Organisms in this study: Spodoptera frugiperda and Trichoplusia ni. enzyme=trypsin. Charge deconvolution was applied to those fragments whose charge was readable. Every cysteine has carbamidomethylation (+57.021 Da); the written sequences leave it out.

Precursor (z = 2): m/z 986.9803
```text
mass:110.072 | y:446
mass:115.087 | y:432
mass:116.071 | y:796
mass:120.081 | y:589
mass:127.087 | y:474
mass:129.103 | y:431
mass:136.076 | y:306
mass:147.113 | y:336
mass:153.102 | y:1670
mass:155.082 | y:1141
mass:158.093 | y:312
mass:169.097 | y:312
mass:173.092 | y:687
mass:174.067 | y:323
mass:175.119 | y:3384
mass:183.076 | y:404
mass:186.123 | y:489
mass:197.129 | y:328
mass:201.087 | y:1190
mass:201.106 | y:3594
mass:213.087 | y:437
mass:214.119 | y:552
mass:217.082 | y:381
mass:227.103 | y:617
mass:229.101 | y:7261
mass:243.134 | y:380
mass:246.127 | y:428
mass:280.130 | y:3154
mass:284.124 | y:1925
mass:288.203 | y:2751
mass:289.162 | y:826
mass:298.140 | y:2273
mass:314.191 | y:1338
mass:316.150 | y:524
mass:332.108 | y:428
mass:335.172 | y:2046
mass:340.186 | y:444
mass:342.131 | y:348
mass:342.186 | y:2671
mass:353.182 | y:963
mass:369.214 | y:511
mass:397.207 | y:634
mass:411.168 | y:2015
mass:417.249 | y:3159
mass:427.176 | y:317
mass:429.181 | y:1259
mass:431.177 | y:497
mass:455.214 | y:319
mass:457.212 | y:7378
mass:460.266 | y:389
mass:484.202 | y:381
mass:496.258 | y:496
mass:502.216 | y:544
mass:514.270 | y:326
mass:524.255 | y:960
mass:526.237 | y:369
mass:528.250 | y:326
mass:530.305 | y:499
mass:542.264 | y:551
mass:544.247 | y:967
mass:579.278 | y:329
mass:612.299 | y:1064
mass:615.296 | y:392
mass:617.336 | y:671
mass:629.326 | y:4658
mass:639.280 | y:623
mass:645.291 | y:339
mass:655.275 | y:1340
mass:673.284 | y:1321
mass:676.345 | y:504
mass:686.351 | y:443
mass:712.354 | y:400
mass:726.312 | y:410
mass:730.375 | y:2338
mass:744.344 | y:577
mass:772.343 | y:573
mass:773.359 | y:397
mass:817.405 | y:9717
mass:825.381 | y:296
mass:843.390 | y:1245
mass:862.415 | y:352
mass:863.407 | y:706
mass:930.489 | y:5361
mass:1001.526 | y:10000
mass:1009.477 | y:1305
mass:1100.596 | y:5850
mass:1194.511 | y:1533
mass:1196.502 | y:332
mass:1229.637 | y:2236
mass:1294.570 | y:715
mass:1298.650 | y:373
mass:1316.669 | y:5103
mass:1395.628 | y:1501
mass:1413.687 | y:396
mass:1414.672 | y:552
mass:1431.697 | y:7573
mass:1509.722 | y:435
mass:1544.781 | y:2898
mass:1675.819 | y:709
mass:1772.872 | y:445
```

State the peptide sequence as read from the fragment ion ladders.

The uncharged mass of the precursor at m/z 986.9803 (2+) is 1971.946 Da.

y series from the C-terminal end, starting value H2O + H+ (19.018):
y1 175.119: +156.101 = R
y2 288.203: +113.084 = L/I
y3 417.249: +129.046 = E
y5 629.326: +212.077 = a gap, perhaps D + P
y6 730.375: +101.049 = T
y7 817.405: +87.030 = S
y8 930.489: +113.084 = L/I
y9 1001.526: +71.037 = A
y10 1100.596: +99.070 = V
y11 1229.637: +129.041 = E
y12 1316.669: +87.032 = S
y13 1431.697: +115.028 = D
y14 1544.781: +113.084 = L/I
y15 1675.819: +131.038 = M
y16 1772.872: +97.053 = P
Beyond the last y ion, up to the whole peptide (MH+): 200.08 = a gap, perhaps A + E

Stepping through the b ions from the N-terminus, beginning from a proton (1.007):
b2 201.087: +200.080 = a gap, perhaps A + E
b3 298.140: +97.053 = P
b4 429.181: +131.041 = M
b5 542.264: +113.083 = L/I

So far the sequence reads [gap 200.080]PMLDSEVALST[gap 212.077]ELR, with masses in place of the unread parts. I and L are not distinguished.

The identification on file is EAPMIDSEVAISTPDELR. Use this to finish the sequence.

200.080 Da is EA, whose residues add up to 200.080.
212.077 Da is PD, whose residues add up to 212.080.
Its calculated mass is 1971.946 Da, and the precursor gives 1971.946.

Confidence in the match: very high
Ions assigned: 175.119 = y1 +R, 288.203 = y2 +L, 417.249 = y3 +E, 629.326 = y5 +PD, 730.375 = y6 +T, 817.405 = y7 +S, 930.489 = y8 +I, 1001.526 = y9 +A, 1100.596 = y10 +V, 1229.637 = y11 +E, 1316.669 = y12 +S, 1431.697 = y13 +D, 1544.781 = y14 +I, 1675.819 = y15 +M, 1772.872 = y16 +P, 201.087 = b2 +EA, 298.140 = b3 +P, 429.181 = b4 +M, 542.264 = b5 +I, 158.093 = y1-17, 612.299 = y5-17, 1298.650 = y12-18, 1413.687 = y13-18, 1414.672 = y13-17, 183.076 = b2-18, 280.130 = b3-18, 411.168 = b4-18, 524.255 = b5-18, 639.280 = b6-18, 726.312 = b7-18, 173.092 = a2, 514.270 = a5, 169.097 = internal-AP, 201.106 = internal-PM-28, 213.087 = internal-PD, 217.082 = internal-SE, 229.101 = internal-PM, 243.134 = internal-EL, 316.150 = internal-IDS, 332.108 = internal-DSE, 342.131 = internal-PDE, 342.186 = internal-PMI, 431.177 = internal-DSEV, 455.214 = internal-PDEL, 457.212 = internal-PMID, 544.247 = internal-PMIDS, 673.284 = internal-PMIDSE